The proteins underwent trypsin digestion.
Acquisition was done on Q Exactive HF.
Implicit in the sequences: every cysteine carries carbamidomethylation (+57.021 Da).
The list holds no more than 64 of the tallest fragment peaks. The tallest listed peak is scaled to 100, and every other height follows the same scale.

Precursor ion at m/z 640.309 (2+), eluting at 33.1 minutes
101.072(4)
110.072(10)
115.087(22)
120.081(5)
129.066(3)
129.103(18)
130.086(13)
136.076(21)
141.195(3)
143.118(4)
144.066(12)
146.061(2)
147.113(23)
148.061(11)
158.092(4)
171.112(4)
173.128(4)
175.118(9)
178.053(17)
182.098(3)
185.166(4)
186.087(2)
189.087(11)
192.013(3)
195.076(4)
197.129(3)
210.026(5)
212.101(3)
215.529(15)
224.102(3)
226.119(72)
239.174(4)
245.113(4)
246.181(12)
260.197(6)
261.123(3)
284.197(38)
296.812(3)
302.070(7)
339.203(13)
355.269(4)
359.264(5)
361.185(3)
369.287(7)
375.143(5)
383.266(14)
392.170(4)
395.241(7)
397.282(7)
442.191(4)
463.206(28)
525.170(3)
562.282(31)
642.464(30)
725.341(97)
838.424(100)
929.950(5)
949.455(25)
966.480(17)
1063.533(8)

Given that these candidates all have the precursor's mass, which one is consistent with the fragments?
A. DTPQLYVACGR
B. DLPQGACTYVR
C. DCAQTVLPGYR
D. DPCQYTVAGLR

Candidate A.

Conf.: 99%
Peaks accounted for: Q immonium (101.072), Y immonium (136.076), internal VA-CO (143.118), y1-NH3 (158.092), internal VA (171.112), y1 (175.118), a2 (189.087), internal PQ (226.119), internal PQL (339.203), y3-NH3 (375.143), y3 (392.170), b4 (442.191), y4 (463.206), y5 (562.282), y6 (725.341), y7 (838.424), y8-NH3 (949.455), y8 (966.480), y9 (1063.533)